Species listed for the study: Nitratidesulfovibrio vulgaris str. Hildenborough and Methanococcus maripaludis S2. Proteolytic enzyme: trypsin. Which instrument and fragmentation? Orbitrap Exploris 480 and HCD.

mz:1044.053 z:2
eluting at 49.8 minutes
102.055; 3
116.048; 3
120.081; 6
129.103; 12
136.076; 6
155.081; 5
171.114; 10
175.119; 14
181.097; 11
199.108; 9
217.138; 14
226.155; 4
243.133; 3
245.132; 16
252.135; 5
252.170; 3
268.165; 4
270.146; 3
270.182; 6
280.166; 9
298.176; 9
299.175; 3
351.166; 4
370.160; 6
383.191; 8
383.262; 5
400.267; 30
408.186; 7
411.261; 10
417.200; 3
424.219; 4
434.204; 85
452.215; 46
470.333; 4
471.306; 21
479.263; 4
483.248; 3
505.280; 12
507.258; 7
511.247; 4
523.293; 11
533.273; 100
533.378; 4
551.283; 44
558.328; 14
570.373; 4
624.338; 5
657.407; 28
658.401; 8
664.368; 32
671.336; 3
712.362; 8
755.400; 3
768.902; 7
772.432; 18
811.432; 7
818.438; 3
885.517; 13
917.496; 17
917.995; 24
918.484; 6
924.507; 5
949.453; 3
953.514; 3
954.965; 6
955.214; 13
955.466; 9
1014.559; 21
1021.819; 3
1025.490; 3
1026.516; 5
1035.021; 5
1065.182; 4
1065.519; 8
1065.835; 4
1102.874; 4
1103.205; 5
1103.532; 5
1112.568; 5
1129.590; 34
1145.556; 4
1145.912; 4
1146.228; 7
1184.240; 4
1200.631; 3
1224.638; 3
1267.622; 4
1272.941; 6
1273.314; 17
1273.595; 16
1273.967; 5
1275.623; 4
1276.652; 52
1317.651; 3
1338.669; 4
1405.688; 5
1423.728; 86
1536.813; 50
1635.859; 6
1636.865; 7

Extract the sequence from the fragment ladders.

A precursor at m/z 1044.053 with charge 2+ means a neutral mass of 2086.091 Da.

Beginning at water plus a proton (19.018), read the y ions from the C-terminus:
y1 175.119: +156.101 = R
y3 400.267: +225.148 = a mass that would fit K + P
y4 471.306: +71.039 = A
y5 570.373: +99.067 = V
y6 657.407: +87.034 = S
y7 772.432: +115.025 = D
y8 885.517: +113.085 = L/I
y9 1014.559: +129.042 = E
y10 1129.590: +115.031 = D
y11 1276.652: +147.062 = F
y12 1423.728: +147.076 = F
y13 1536.813: +113.085 = L/I
The whole peptide (MH+) lies 550.29 above the last y ion, matching residues left unassigned

The b-ion series, read from the N-terminus, with a start of 1.007 (one proton):
b? 351.166: +350.159 = residues left unassigned
b? 452.215: +101.049 = T
b? 551.283: +99.068 = V
b? 664.368: +113.085 = L/I
b? 811.432: +147.064 = F

Partial sequence: <350.159>TVLFFDELDSVA<225.148>R. L = Leu or Ile.

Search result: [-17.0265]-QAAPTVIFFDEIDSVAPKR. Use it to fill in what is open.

Gap 350.159 -> [-17.0265]-QAAP (350.159)
Gap 225.148 -> PK (225.148)
Whole peptide: calculated 2086.074 Da, measured 2086.091.

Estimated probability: 99%
Ions assigned:
533.273	b6-H2O
1423.728	y12
434.204	b5-H2O
1276.652	y11
1536.813	y13
452.215	b5
551.283	b6
1129.590	y10
664.368	b7
400.267	y3
657.407	y6
917.995	y16 2+ iso1
1014.559	y9
471.306	y4
772.432	y7
917.496	y16 2+
175.119	y1
558.328	internal PTVIF
885.517	y8
181.097	internal PT-H2O
411.261	internal PTVI
171.114	internal VA
199.108	internal PT
298.176	internal PTV
280.166	internal PTV-H2O
712.362	y12 2+
768.902	y13 2+
1636.865	y14 iso1
811.432	b8
120.081	Imm-F
1635.859	y14
155.081	a2
1112.568	y10-NH3
252.135	internal APT-H2O
424.219	a5
351.166	b4
268.165	internal VAP
226.155	internal PK
570.373	y5
243.133	internal EI
102.055	Imm-E
818.438	y14 2+
270.146	internal APT
755.400	y7-NH3